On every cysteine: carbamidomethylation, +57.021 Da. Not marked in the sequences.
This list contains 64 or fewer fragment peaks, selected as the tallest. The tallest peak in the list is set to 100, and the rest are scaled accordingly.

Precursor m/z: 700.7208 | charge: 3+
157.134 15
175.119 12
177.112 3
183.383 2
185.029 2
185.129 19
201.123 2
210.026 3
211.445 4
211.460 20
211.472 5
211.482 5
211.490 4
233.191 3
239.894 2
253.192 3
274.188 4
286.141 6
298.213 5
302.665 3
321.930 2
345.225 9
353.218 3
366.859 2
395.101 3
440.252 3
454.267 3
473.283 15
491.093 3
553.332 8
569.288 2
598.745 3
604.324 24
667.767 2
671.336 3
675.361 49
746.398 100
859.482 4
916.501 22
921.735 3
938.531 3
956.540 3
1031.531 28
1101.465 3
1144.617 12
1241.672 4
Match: ALLSSVLNSALDGIAAMQAVR
Match probability: 0.99
Elemental formula: C90H158N26O29S | Share of listed intensity explained: 79% | Source protein: histidine kinase (sll1673, P72790) | Neutral mass: 2099.141 Da | Residues whose order the peaks leave open: A1-L2, S4-A10
Peak annotations: 157.134 [a2]; 175.119 [y1]; 185.129 [b2]; 201.123 [int LS]; 274.188 [y2]; 286.141 [int LDG]; 298.213 [b3]; 302.665 [y5^2]; 345.225 [y3]; 454.267 [b5-H2O]; 473.283 [y4]; 553.332 [b6-H2O]; 604.324 [y5]; 675.361 [y6]; 746.398 [y7]; 859.482 [y8]; 916.501 [y9]; 938.531 [b10-H2O]; 956.540 [b10]; 1031.531 [y10]; 1144.617 [y11]; 1241.672 [b13]

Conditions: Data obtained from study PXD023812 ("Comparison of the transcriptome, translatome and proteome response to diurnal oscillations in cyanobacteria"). Sample origin: Synechocystis sp. PCC 6803 substr. GT-I. Enzymatic digestion was performed using trypsin. Recorded with HCD fragmentation (instrument: Q Exactive HF).